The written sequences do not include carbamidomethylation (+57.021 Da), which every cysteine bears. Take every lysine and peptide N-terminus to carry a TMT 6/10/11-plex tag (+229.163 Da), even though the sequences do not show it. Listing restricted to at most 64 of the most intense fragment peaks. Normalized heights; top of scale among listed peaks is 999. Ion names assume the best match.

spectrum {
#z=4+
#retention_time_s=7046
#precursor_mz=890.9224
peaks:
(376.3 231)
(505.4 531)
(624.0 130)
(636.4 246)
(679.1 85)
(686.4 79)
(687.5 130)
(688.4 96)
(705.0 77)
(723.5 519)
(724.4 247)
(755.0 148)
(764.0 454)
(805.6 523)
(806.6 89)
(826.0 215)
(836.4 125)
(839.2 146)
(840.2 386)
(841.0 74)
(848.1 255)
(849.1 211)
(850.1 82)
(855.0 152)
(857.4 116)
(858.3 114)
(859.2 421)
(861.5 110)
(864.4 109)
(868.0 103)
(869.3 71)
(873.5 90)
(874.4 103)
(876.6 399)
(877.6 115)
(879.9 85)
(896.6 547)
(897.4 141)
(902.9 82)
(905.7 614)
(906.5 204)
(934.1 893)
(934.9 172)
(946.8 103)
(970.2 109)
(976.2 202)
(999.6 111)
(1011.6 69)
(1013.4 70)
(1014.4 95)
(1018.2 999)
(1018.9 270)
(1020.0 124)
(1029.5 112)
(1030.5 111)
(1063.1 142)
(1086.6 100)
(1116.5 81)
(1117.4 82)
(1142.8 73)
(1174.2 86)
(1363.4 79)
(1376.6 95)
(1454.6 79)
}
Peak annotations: 376.3 y1+ | 505.4 y2+ | 624.0 b9++ | 636.4 y3+ | 723.5 y4+ | 724.4 y4+ isotope | 764.0 y11++ | 805.6 b12++ | 836.4 y5+ | 848.1 y13++ | 876.6 y14++ | 896.6 b14-H2O++ | 905.7 b14++ | 934.1 b15++ | 999.6 y6+ | 1018.2 b17++ | 1086.6 y7+ | 1174.2 b20++ | 1363.4 b23++
Potential peptides:
* NSMHVDM(ox)ADEAYSIGPAPSQQSYLSMEK [low, 55%]
* NSM(ox)HVDMADEAYSIGPAPSQQSYLSMEK [low, 40%]
These differ only in where the modification sits.
Protein's organism: Homo sapiens; Measured neutral mass: 3559.660 Da

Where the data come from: Sample from Homo sapiens. The peptides result from digestion with trypsin. Precursors were fragmented using CID; instrument: Orbitrap Fusion. Expect fragment mass errors of up to 0.5 m/z.